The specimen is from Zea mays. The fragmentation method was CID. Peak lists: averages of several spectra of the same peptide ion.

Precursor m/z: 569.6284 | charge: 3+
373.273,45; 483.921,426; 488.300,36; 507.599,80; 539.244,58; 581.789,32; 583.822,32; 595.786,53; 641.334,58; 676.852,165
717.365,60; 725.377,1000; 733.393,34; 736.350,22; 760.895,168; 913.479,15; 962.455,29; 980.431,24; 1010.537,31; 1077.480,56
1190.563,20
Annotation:
373.273  y3 +LLK
488.300  y4 +D
717.365  y7 +GGD
913.479  y9 +PV
1010.537  y10 +P
583.822  y11(2+) +R
641.334  y12(2+) +D
676.852  y13(2+) +A
725.377  y14(2+) +P
483.921  y14(3+)
760.895  y15(2+) +A
507.599  y15(3+)
Likeliest peptide: DAAPADRPPVGGDDLLK
Match confidence: very high, 99%
PTMs: none
Calculated mass: 1705.8635 Da
Bonds covered: 10 of 16